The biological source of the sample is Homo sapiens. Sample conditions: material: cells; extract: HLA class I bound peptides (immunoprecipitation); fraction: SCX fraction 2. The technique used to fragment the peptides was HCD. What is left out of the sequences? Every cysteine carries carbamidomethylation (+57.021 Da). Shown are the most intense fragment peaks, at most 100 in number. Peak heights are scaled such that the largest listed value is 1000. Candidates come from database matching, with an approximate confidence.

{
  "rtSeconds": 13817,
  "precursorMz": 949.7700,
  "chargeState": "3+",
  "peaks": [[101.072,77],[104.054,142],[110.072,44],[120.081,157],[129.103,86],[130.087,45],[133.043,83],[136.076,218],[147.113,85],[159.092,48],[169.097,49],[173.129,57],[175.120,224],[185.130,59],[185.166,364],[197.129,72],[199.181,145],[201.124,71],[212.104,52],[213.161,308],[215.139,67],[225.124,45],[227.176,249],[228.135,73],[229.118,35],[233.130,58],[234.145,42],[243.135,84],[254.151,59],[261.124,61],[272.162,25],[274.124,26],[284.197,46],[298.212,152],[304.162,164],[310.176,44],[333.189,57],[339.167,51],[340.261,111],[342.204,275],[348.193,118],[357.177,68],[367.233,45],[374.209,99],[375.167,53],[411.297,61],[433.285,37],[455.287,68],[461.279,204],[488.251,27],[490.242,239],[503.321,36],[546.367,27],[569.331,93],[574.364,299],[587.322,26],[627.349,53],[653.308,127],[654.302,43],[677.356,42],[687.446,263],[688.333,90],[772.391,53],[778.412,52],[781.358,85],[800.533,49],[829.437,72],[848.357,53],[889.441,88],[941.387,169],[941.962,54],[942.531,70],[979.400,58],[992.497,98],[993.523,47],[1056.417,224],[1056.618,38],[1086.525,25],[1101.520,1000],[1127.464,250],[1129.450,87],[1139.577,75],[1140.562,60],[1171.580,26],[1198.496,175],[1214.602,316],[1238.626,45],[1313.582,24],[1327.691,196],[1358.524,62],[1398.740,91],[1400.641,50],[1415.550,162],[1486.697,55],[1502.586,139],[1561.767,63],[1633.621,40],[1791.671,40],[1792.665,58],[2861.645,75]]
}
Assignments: 175.120 [y(1) +R], 304.162 [y(2) +E], 490.242 [y(3) +W], 653.308 [y(4) +Y], 781.358 [y(5) +Q], 941.387 [y(6) +C], 1056.417 [y(7) +D], 1127.464 [y(8) +A], 1198.496 [y(9) +A], 1358.524 [y(10) +C], 1415.550 [y(11) +G], 1502.586 [y(12) +S], 1633.621 [y(13) +M], 1791.671 [y(15) +GT], 213.161 [b(2) +VI], 342.204 [b(3) +E], 455.287 [b(4) +I], 569.331 [b(5) +N], 829.437 [b(7) +PY], 942.531 [b(8) +L], 1327.691 [b(12)-NH3], 185.166 [a(2)], 254.151 [internal LGT-H2O], 272.162 [internal LGT], 284.197 [internal LLG], 339.167 [internal EIN-H2O], 357.177 [internal EIN], 374.209 [internal PYL], 375.167 [internal NPY], 488.251 [internal INPY], 101.072 [immonium Q], 104.054 [immonium M], 133.043 [immonium C(cam)], 136.076 [immonium Y], 159.092 [immonium W], 1792.665 [y(15) isotope]
Candidate: VIEINPYLLGTMSGCAADCQYWER as its M+1 isotope
Confidence in the match: 0.90
Molecular formula: C124H188N32O39S3 | Monoisotopic mass: 2845.2874 Da | Share of listed intensity explained: 44% | Organism: Homo sapiens | Order not fixed by the main ion series: V1-I2, P6-Y7, G10-T11